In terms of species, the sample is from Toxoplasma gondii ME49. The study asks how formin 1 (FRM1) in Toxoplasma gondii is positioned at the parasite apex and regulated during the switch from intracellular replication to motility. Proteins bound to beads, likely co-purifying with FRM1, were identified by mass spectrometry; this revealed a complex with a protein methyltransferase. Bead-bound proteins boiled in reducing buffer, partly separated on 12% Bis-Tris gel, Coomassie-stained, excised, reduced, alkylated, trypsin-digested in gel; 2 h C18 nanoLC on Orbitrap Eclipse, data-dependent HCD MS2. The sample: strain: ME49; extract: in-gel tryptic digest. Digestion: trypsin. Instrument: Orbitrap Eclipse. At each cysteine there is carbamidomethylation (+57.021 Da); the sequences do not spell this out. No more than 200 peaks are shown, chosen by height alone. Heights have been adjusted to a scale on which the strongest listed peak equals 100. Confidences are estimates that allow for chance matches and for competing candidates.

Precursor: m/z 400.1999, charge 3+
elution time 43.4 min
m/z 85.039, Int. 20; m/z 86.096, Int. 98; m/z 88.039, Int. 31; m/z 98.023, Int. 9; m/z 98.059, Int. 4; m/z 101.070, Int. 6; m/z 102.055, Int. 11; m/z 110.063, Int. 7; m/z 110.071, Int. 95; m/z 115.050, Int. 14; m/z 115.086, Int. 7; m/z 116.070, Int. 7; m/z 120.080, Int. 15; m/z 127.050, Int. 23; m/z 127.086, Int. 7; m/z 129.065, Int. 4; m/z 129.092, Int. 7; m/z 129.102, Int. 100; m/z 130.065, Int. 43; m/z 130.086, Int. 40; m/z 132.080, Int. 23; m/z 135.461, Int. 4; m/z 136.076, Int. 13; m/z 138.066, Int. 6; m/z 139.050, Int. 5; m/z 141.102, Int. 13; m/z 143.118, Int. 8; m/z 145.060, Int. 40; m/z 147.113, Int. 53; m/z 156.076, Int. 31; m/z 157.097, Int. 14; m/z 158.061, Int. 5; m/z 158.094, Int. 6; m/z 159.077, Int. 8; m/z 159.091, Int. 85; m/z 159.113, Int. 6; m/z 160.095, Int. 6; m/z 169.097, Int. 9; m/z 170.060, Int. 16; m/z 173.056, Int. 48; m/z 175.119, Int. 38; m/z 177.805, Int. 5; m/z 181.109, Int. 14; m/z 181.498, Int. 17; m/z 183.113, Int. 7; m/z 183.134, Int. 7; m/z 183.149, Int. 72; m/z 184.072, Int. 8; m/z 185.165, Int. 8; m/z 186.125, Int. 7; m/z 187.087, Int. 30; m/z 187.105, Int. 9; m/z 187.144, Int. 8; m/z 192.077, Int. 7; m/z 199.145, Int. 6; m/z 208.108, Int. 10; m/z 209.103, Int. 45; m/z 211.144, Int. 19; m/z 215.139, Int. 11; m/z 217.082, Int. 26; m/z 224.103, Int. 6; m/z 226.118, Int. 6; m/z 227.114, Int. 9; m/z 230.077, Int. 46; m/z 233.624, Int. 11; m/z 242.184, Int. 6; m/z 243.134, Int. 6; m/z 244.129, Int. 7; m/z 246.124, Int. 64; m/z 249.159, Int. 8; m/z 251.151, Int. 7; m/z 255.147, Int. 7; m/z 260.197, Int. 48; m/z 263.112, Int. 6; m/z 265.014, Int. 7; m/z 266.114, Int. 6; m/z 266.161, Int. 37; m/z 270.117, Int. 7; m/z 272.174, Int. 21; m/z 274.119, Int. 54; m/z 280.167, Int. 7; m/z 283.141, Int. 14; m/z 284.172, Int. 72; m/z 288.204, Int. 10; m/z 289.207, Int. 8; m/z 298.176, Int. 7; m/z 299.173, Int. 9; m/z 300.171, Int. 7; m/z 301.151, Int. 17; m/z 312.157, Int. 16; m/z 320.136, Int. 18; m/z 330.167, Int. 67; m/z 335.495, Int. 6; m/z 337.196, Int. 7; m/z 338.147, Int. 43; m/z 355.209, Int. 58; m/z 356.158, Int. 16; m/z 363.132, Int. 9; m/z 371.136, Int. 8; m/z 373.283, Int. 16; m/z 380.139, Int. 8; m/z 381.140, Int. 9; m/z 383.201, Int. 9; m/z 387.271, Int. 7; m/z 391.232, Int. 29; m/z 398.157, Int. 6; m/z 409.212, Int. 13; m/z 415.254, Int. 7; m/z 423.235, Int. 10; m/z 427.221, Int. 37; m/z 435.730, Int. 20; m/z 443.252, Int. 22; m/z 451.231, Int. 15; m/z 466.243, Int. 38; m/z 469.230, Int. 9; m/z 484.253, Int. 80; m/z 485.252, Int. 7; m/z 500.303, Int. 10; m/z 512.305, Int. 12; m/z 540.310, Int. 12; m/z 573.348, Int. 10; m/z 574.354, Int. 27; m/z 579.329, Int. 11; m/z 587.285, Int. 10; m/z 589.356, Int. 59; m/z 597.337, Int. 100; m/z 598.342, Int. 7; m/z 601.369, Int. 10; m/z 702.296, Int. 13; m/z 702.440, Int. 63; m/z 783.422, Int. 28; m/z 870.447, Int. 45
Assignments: 147.113 -> y1 +K, 284.172 -> y2 +H, 355.209 -> y3 +A, 484.253 -> y4 +E, 597.337 -> y5 +I, 299.173 -> y5^2, 783.422 -> y6 +W, 870.447 -> y7 +S, 435.730 -> y7^2, 173.056 -> b2 +DG, 230.077 -> b3 +G, 129.102 -> y1-H2O, 130.086 -> y1-NH3, 266.161 -> y2-H2O, 337.196 -> y3-H2O, 466.243 -> y4-H2O, 233.624 -> y4-H2O^2, 579.329 -> y5-H2O, 383.201 -> y6-H2O^2, 88.039 -> a1, 145.060 -> a2, 115.050 -> internal GG, 157.097 -> internal GV, 181.109 -> internal AH-CO, 209.103 -> internal AH, 215.139 -> internal IE-CO, 226.118 -> internal GVS-H2O, 243.134 -> internal IE, 244.129 -> internal GVS, 246.124 -> internal SW-CO, 272.174 -> internal WI-CO, 274.119 -> internal SW, 300.171 -> internal WI, 301.151 -> internal GGVS, 320.136 -> internal EAH-H2O, 338.147 -> internal EAH, 451.231 -> internal IEAH, 86.096 -> L/I immonium, 102.055 -> E immonium, 110.071 -> H immonium, 159.091 -> W immonium, 160.095 -> W immonium+i, 485.252 -> y4+i, 598.342 -> y5+i
Leading candidate: DGGVSWIEAHK
Reliability: firm
Alternatives: nothing close
Error: +0.0 ppm; Backbone bonds with an ion: 9 of 10; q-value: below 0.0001; Protein match: Sortilin, putative (TGME49_290160, S8F3E1); Residues: 604-614